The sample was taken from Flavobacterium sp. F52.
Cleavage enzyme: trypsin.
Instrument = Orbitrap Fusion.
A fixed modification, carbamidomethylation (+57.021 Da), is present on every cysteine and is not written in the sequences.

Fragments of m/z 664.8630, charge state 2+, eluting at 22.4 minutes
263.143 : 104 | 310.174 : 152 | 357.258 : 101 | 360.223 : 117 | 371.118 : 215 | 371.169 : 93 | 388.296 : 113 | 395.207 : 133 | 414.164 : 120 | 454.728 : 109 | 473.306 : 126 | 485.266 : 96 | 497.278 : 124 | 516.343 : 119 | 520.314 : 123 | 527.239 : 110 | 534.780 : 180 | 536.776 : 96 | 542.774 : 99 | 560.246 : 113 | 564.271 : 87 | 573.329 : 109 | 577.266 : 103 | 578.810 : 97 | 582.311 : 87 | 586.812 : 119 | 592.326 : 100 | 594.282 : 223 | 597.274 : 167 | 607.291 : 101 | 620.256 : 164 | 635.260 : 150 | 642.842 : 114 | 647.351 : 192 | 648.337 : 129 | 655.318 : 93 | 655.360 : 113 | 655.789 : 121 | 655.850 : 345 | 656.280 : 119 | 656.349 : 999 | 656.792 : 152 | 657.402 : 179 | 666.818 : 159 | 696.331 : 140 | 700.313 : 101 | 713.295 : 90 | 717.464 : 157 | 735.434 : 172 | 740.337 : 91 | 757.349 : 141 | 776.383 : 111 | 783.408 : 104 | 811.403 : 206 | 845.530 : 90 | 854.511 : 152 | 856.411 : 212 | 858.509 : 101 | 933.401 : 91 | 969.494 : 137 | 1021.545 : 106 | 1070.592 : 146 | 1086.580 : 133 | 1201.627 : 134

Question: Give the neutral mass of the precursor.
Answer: Using (m/z − 1.00728) × 2, the mass is 1327.711 Da.

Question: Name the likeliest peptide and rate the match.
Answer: KNTSYYVINVK
Reliability: 99%
Other possibilities: none

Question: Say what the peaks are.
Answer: 360.223 y3; 414.164 internal-SYY; 473.306 y4; 534.780 y9-H2O++; 577.266 b5-NH3; 594.282 b5; 655.850 prec-H2O++; 656.349 prec-NH3++; 735.434 y6; 757.349 b6; 856.411 b7; 969.494 b8; 1086.580 y9

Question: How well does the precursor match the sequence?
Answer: By calculation the m/z is 664.8641, which means an error of -1.6 ppm.

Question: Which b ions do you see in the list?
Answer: b5, b6, b7 and b8.

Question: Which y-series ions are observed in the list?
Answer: y3, y4, y6 and y9.